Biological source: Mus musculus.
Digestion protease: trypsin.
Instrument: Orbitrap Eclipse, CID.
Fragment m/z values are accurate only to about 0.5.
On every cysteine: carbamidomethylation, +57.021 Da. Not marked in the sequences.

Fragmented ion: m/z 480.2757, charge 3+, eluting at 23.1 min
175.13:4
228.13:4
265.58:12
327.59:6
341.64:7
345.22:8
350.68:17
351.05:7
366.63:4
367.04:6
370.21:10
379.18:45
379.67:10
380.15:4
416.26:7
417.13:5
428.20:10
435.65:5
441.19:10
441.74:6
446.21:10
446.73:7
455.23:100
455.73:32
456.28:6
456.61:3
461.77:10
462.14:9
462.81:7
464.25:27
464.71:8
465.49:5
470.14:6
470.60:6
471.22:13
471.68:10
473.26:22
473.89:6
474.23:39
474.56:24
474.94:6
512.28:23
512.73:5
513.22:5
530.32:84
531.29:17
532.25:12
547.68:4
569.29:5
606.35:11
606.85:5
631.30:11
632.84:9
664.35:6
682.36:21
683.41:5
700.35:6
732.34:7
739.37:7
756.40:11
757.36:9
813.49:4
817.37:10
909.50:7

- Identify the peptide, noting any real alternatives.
  QVRAADPDLKGLR
Reliability: probable
Runners-up: QVRAADDPLKGLR, unlikely

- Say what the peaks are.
  y1 (175.13), y3 (345.22), y4 (473.26), y11++ (606.35), b4 (455.23), b12++ (632.84), parent-H2O+++ (474.23)

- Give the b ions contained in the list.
  b4 and b12.

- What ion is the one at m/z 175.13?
  That peak, m/z 175.13, is y1: the last residue (R), charge 1+.